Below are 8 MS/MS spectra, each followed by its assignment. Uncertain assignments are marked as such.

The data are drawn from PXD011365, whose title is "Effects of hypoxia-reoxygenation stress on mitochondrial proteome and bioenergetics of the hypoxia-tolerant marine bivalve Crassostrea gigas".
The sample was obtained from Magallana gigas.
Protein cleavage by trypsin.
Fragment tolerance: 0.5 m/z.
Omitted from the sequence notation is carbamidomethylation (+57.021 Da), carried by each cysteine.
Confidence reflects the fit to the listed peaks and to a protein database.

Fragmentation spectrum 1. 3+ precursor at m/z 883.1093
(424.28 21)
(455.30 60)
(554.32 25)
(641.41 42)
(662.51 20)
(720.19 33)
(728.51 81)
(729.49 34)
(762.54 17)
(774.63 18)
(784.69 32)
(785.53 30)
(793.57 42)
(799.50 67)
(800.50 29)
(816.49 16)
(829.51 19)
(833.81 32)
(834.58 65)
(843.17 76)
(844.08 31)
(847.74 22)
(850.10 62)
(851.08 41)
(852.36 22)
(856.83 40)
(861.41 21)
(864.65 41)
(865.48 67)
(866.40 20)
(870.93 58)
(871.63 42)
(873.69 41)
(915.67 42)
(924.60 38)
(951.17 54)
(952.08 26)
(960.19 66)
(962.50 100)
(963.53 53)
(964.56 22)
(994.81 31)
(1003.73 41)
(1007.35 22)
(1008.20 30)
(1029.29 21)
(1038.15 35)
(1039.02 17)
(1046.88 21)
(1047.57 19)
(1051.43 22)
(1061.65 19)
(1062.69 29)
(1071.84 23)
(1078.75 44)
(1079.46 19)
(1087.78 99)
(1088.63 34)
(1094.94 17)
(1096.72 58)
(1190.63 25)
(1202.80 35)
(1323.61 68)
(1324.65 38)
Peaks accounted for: no assignments
Proposed peptide: unidentified

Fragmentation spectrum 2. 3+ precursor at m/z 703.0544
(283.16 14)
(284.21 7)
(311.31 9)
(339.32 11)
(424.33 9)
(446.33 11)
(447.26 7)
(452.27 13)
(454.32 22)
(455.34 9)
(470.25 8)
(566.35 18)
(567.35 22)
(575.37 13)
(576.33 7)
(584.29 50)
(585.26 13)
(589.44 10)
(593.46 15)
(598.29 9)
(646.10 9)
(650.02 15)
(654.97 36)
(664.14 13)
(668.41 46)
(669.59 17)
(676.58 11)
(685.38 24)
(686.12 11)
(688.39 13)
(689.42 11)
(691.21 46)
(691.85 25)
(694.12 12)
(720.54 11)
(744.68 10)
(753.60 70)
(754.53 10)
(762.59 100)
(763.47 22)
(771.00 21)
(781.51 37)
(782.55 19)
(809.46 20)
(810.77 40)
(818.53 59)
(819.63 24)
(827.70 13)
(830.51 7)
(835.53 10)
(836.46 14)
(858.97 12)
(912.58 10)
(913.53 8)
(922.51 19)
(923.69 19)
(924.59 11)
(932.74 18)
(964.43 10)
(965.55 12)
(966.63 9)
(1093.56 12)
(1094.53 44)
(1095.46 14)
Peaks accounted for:
454.32	y4
567.35	y5 +I
668.41	y6 +T
781.51	y7 +L
912.58	y8 +M
932.74	y17^2
470.25	b4
584.29	b5 +N
809.46	b7 +PQ
922.51	b8 +I
1093.56	b10 +NG
598.29	b11^2 +T
452.27	b4-H2O
455.34	y4 isotope
585.26	b5 isotope
669.59	y6 isotope
782.55	y7 isotope
Proposed peptide: ELNLNPQINGTMLTIPIPK with an M+1 precursor
Conf.: very likely

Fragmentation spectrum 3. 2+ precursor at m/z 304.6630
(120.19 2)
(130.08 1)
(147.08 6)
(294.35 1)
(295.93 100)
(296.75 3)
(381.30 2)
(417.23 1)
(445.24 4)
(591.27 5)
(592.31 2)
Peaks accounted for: no assignments
Proposed peptide: unidentified

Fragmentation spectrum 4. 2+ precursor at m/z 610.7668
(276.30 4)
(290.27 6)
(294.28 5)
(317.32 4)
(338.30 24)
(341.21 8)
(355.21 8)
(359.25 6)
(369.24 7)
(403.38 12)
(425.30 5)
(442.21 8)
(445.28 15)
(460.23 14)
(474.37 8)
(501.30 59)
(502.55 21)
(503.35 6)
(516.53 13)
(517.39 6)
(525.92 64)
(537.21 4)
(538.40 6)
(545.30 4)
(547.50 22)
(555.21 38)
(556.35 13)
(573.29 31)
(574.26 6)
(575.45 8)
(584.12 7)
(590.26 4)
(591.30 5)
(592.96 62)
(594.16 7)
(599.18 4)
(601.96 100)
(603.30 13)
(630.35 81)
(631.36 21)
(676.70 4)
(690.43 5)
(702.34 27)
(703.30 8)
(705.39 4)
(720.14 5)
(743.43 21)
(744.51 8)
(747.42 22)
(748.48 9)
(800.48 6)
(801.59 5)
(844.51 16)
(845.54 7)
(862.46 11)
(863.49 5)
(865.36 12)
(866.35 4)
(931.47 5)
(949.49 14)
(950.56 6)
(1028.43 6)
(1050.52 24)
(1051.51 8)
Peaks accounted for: no assignments
Proposed peptide: no confident match

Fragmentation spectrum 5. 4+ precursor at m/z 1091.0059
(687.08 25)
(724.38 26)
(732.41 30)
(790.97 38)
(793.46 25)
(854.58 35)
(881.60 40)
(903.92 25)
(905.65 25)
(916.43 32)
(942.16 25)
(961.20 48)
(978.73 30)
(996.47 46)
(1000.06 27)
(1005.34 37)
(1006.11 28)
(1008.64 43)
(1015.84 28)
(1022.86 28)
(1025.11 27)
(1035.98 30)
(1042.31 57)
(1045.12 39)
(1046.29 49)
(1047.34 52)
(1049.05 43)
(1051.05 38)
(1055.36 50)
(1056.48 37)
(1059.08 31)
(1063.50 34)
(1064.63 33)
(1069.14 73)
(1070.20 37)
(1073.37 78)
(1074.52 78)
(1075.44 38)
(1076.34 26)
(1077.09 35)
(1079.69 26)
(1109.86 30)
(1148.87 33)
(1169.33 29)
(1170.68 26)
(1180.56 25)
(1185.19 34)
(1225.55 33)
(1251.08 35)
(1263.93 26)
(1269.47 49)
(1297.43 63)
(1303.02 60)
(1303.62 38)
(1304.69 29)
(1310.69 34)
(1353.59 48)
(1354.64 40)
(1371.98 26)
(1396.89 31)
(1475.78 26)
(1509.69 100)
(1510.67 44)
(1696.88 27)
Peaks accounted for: no assignments
Proposed peptide: no reliable match

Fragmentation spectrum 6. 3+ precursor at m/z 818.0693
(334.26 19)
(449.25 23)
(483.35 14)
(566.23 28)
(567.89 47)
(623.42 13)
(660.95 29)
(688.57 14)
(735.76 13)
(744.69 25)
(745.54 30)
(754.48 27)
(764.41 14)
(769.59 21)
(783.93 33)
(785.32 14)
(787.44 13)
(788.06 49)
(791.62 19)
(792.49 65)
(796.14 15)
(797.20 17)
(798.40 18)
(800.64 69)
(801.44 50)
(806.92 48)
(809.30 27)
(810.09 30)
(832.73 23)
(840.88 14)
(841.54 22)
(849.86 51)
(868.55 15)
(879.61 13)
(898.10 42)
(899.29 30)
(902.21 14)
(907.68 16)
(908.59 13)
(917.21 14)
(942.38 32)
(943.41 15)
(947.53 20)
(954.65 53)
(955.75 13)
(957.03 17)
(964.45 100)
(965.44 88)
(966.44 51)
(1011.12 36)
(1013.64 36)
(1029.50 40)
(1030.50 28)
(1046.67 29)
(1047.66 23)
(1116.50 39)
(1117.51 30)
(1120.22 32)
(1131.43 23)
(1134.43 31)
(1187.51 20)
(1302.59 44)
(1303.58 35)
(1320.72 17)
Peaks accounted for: no assignments
Proposed peptide: no confident match

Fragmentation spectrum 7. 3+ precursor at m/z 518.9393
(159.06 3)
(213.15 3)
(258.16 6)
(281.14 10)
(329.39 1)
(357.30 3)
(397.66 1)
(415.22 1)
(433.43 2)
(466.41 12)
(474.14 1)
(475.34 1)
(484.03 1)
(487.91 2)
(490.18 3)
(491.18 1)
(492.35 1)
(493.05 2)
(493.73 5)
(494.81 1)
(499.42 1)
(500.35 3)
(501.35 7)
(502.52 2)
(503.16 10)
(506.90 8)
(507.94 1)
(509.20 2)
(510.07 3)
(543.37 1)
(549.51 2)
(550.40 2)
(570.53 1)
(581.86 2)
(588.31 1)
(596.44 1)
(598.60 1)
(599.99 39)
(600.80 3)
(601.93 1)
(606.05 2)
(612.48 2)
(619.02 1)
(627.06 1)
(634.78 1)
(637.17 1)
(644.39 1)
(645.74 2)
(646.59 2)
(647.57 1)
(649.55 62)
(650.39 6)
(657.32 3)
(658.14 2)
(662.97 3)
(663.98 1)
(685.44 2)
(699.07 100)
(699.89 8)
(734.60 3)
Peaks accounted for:
506.90	y7^2
599.99	y8^2 +W
649.55	y9^2 +V
699.07	y10^2 +V
734.60	y11^2 +A
258.16	b3 +SAV
357.30	b4 +V
466.41	y10^3 or b8-NH3^2
Proposed peptide: SAVVWFEELYRR
Conf.: very likely

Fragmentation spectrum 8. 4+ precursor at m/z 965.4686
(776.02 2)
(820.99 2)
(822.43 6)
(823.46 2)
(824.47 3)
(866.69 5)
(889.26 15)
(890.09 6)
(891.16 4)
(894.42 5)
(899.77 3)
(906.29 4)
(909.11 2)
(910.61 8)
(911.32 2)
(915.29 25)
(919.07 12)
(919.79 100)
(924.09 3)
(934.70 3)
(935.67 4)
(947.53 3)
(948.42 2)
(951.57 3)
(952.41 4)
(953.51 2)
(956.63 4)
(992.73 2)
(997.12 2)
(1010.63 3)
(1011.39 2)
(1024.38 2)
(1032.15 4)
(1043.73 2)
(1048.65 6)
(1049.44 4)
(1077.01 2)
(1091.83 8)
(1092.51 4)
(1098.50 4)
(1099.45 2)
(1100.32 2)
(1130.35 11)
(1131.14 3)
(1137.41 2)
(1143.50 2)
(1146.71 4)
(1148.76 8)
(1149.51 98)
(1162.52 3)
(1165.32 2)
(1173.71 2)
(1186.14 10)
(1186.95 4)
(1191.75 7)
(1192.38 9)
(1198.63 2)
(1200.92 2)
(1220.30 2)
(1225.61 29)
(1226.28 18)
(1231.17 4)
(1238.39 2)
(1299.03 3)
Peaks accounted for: no assignments
Proposed peptide: unidentified